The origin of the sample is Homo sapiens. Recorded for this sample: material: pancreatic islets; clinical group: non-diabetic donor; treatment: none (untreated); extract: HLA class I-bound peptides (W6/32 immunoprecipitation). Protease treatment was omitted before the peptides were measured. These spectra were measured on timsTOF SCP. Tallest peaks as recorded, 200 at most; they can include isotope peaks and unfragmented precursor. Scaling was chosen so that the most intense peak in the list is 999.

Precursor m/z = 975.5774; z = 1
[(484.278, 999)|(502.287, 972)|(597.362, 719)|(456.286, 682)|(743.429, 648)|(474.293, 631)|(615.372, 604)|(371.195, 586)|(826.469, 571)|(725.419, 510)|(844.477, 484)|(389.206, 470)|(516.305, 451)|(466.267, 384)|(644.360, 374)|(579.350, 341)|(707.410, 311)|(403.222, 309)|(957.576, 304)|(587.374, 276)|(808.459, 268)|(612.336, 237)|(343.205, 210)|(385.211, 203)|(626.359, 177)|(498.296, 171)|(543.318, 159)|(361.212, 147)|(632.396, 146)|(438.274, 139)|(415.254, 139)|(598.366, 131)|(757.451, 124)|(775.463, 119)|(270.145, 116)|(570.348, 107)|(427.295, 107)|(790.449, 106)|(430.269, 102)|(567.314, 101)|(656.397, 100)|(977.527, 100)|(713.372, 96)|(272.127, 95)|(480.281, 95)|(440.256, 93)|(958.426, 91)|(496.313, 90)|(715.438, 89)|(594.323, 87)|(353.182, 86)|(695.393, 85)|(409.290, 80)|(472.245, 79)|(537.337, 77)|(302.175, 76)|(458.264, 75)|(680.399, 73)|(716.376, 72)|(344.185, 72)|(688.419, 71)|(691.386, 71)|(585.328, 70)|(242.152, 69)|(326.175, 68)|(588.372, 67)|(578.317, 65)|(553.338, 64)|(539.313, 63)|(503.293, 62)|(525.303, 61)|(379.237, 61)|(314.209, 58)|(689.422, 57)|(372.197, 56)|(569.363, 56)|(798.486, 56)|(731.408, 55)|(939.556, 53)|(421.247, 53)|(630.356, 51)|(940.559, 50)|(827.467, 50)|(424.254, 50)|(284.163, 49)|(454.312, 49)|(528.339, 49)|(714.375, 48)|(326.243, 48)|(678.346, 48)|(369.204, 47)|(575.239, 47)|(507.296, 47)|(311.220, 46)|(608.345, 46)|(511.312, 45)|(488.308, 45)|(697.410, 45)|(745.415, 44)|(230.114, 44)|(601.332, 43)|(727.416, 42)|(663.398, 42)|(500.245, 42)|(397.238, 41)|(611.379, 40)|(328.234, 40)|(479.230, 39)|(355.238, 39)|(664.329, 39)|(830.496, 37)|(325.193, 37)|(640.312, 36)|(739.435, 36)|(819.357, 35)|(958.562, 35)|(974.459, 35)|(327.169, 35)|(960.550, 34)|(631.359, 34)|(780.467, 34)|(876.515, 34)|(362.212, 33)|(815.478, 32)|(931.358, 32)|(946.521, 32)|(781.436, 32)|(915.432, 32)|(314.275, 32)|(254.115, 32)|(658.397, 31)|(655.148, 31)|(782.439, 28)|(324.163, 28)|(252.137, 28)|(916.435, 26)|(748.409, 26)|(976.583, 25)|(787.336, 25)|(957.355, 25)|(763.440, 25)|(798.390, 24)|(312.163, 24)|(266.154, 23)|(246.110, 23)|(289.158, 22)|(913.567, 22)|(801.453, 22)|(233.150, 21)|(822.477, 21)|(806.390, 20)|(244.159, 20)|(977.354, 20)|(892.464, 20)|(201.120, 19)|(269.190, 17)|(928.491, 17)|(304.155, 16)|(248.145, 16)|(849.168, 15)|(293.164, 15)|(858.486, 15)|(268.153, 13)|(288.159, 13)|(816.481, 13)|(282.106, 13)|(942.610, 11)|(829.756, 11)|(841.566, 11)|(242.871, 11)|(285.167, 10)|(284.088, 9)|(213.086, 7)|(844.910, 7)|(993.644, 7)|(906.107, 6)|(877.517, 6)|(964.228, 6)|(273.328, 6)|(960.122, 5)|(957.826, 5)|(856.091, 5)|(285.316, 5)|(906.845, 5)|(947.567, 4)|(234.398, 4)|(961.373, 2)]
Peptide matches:
- VTSTILQTI | 99%
Modified residues: none | Theoretical neutral mass: 974.5648 Da | Precursor mass error: +5.4 ppm | Intensity explained: 54% | Bonds covered: 8 of 8 | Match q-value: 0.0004 | Observed mass: 974.570 Da | Residues the ladder does not order: none
Annotation:
m/z 233.150: y2
m/z 361.212: y3
m/z 474.293: y4
m/z 587.374: y5
m/z 688.419: y6
m/z 775.463: y7
m/z 876.515: y8
m/z 201.120: b2
m/z 288.159: b3
m/z 389.206: b4
m/z 502.287: b5
m/z 615.372: b6
m/z 743.429: b7
m/z 844.477: b8
m/z 456.286: y4-H2O
m/z 569.363: y5-H2O
m/z 570.348: y5-NH3
m/z 757.451: y7-H2O
m/z 858.486: y8-H2O
m/z 371.195: b4-H2O
m/z 484.278: b5-H2O
m/z 597.362: b6-H2O
m/z 725.419: b7-H2O
m/z 826.469: b8-H2O
m/z 715.438: a7
m/z 816.481: a8
m/z 957.576: precursor-H2O
m/z 958.562: precursor-NH3
m/z 230.114: internal QT
m/z 242.152: internal LQ
m/z 284.163: internal STI-H2O
m/z 302.175: internal STI
m/z 355.238: internal ILQ
m/z 403.222: internal TSTI
m/z 415.254: internal STIL
m/z 285.167: internal STI-H2O 13C
m/z 362.212: y3 13C
m/z 372.197: b4-H2O 13C
m/z 503.293: b5 13C
m/z 588.372: y5 13C
m/z 598.366: b6-H2O 13C
m/z 689.422: y6 13C
m/z 827.467: b8-H2O 13C
m/z 877.517: y8 13C